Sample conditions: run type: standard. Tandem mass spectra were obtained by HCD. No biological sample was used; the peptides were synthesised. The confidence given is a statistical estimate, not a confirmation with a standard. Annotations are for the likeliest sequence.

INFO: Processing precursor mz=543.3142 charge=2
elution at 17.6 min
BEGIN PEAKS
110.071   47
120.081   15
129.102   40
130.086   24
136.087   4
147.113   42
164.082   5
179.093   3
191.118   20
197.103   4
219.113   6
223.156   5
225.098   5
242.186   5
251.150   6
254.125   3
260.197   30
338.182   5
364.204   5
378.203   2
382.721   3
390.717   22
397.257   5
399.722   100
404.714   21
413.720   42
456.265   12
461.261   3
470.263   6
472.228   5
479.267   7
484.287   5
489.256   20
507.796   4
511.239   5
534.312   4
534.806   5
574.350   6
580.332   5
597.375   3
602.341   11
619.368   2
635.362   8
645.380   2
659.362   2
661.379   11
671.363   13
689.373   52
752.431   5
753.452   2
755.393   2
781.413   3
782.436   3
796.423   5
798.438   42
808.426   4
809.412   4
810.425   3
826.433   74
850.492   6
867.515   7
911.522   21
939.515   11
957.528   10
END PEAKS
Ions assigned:
110.071 Imm-H
120.081 Imm-F
129.102 y1-H2O
130.086 y1-NH3
147.113 y1
191.118 a2
197.103 int(SH-CO)
219.113 b2
223.156 int(HL-CO)
225.098 int(SH)
242.186 y2-H2O
251.150 int(HL)
260.197 y2
338.182 int(ISH)
397.257 y3
404.714 b7-H2O 2+
413.720 b7 2+
461.261 b8-H2O 2+
470.263 b8 2+
472.228 b4-NH3
484.287 y4
489.256 b4
507.796 y8 2+
534.312 p-H2O 2+
534.806 p-NH3 2+
574.350 a5
597.375 y5
602.341 b5
661.379 a6
671.363 b6-H2O
689.373 b6
798.438 a7
808.426 b7-H2O
809.412 b7-NH3
826.433 b7
850.492 y7-NH3
867.515 y7
911.522 a8
939.515 b8
Proposed peptide: AFNRISHLK
Probability: 99%
Modified residues: none
Calculated monoisotopic mass: 1084.6142 Da
Mass error: -0.3 ppm
Observed mass: 1084.614 Da